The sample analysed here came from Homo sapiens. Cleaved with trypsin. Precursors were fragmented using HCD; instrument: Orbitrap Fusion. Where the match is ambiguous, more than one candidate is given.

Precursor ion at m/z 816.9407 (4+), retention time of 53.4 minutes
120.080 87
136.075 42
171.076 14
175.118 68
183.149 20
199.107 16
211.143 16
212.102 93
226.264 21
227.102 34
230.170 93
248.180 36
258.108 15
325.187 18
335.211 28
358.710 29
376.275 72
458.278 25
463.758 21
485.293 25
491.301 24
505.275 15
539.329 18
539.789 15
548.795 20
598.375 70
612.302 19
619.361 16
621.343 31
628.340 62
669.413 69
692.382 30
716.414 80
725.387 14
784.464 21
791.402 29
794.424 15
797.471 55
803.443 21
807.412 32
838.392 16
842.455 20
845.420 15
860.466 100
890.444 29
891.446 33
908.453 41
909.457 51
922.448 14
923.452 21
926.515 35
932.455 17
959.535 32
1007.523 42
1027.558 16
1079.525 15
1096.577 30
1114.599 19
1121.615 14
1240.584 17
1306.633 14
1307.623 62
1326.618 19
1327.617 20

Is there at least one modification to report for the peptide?
Yes - a TMT 6/10/11-plex tag on the N-terminus and a TMT 6/10/11-plex tag on K28.

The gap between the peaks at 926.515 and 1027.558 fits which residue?
gap=101.043; residue=threonine (T); residue mass=101.048

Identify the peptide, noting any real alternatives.
1. [TMT6plex]-PSALAQETSLGAPEPLSGEQLVGSPQDK[TMT6plex] (99%)

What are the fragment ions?
cleaved tag	230.17
y(4)^2	358.71
y(1)	376.28
b(3)	485.29
y(2)	491.30
b(4)	598.38
internal PLSGEQ	612.30
y(3)	619.36
b(5)	669.41
y(4)	716.41
b(6)	797.47
y(5)	803.44
y(14)^2	842.46
y(6)	860.47
b(7)	926.52
y(7)	959.54
b(8)	1027.56
b(9)-H2O	1096.58
b(9)	1114.60

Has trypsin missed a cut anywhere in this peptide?
It has none.

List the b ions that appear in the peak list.
b3, b4, b5, b6, b7, b8 and b9.

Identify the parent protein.
DNA excision repair protein ERCC-6-like (ERCC6L, Q2NKX8), residues 1165 to 1192.

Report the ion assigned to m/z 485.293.
The ion at m/z 485.293 is b(3), corresponding to the first 3 residues (PSA), charge 1+.